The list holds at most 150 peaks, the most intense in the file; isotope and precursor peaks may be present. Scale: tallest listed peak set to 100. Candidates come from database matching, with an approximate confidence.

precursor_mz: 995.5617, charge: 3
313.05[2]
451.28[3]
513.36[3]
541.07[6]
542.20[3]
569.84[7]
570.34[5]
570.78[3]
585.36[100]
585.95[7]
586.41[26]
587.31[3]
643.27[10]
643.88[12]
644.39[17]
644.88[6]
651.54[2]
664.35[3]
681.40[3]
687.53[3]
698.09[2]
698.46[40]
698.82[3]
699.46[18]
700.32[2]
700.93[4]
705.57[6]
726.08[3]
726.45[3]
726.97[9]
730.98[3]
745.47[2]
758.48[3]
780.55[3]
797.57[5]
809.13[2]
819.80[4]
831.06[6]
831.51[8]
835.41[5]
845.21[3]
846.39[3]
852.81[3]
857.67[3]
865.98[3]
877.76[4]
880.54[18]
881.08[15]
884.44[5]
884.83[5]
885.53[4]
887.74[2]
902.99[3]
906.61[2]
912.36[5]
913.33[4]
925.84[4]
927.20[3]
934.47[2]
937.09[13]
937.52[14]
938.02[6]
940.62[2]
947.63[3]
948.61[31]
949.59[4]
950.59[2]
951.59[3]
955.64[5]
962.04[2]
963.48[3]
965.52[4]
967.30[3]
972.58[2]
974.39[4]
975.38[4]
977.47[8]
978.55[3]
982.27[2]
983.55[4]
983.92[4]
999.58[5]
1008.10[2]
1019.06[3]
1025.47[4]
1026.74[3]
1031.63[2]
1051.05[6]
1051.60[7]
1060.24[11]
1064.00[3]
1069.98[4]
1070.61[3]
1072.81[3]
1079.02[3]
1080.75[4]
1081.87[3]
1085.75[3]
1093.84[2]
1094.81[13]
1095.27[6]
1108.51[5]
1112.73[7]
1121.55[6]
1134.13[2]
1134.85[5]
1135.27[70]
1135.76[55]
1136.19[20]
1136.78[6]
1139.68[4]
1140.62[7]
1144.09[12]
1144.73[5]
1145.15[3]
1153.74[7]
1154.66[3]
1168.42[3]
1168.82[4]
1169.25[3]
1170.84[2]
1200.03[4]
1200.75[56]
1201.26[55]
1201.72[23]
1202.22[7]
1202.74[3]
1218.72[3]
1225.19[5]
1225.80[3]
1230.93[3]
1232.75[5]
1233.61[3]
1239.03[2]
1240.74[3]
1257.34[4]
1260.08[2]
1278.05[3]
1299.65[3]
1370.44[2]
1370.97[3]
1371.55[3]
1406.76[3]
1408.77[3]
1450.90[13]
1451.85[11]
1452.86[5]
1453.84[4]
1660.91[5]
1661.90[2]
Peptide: (tmtpro)-AAVAAM(ox)LPPEEFIVLLDSVLPEIAR, probable, 90%
PTMs: a TMTpro tag on the N-terminus and oxidation on M6
Theoretical neutral mass: 2983.6629 Da
Intensity explained: 34%
Bonds covered: 9 of 24
Precursor neutral mass: 2983.663 Da
Peak annotations: 585.36 is y5, 698.46 is y6, 797.57 is y7, 835.41 is b6, 880.54 is b14(2+), 937.52 is b15(2+), 948.61 is b7, 949.59 is b7+i, 999.58 is y9, 1094.81 is b18(2+), 1112.73 is y10, 1135.27 is b19-H2O(2+), 1144.09 is b19(2+), 1200.75 is b20(2+), 1225.80 is y11, 1660.91 is b13, 1661.90 is b13+i

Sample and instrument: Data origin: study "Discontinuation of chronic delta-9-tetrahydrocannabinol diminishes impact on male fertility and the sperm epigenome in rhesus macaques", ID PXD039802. The biological source of the sample is Macaca mulatta. Experimental condition: run type: fraction series; material: seminal fluid; mixed conditions: pre-THC, moderate THC, heavy THC and post-discontinuation samples plus pooled reference. Proteins were digested with trypsin. Measured on Orbitrap Fusion. Fragment m/z values are accurate only to about 0.5.